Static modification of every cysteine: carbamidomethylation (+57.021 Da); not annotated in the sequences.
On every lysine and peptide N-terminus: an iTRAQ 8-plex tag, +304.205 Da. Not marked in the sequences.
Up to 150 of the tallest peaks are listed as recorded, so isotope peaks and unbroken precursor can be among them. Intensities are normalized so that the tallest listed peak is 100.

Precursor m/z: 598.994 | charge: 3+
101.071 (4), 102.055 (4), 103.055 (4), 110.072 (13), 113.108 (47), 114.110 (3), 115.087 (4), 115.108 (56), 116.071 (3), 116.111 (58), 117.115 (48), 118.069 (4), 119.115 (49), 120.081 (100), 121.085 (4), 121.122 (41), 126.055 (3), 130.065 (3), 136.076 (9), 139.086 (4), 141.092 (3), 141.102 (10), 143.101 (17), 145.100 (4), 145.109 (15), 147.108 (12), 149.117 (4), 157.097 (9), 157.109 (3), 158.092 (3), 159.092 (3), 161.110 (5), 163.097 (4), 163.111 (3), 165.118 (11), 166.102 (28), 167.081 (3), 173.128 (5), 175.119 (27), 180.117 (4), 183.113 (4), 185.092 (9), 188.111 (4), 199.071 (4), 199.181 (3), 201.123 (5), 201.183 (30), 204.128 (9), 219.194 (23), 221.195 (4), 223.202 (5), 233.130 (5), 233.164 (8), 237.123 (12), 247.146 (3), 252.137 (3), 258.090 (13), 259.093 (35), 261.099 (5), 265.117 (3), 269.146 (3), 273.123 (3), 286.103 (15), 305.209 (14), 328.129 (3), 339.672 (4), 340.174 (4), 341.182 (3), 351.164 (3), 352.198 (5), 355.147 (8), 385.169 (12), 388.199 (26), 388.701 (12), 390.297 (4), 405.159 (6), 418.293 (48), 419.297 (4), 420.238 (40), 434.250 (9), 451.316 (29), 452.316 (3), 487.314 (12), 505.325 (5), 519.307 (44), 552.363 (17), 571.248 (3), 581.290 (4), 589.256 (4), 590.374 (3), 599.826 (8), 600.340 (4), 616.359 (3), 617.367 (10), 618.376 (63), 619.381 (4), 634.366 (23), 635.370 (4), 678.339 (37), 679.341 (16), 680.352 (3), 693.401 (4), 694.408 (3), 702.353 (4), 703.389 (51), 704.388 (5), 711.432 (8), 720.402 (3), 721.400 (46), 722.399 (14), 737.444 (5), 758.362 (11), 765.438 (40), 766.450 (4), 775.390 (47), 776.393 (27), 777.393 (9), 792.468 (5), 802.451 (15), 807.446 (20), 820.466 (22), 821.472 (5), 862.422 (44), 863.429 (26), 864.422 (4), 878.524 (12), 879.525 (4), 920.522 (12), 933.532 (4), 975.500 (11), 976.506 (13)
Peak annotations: immonium E (102.055); reporter ion (113.108); reporter ion (114.110); reporter ion (115.108); reporter ion (116.111); reporter ion (117.115); reporter ion (119.115); reporter ion (121.122); y1-H2O+ (157.109); y1-NH3+ (158.092); y1+ (175.119); whole tag (305.209); y5++ (339.672); y6++ (388.199); y6++ M+1 (388.701); a1+ (390.297); int PCF (405.159); b1+ (418.293); b1+ M+1 (419.297); b2-H2O+ (487.314); b2+ (505.325); y4+ (581.290); b3-H2O+ (616.359); b3+ (634.366); b3+ M+1 (635.370); y5+ (678.339); y5+ M+1 (679.341); a4+ (693.401); a4+ M+1 (694.408); b4-H2O+ (703.389); b4-H2O+ M+1 (704.388); b4+ (721.400); b4+ M+1 (722.399); y6-NH3+ (758.362); y6+ (775.390); y6+ M+1 (776.393); y6+ M+2 (777.393); b5-H2O+ (802.451); b5+ (820.466); b5+ M+1 (821.472); y7+ (862.422); y7+ M+1 (863.429); y8+ (975.500); y8+ M+1 (976.506)
Best match: LSESVLSPPCFVR, probability 0.99
Formula: C73[13C]7H131N20[15N]O23S | Calculated monoisotopic mass: 1793.9653 Da | Intensity explained: 50% | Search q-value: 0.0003 | Observed mass: 1793.960 Da | Order not fixed by the main ion series: C10-V12

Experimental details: enzyme=trypsin. Data acquired on Q Exactive.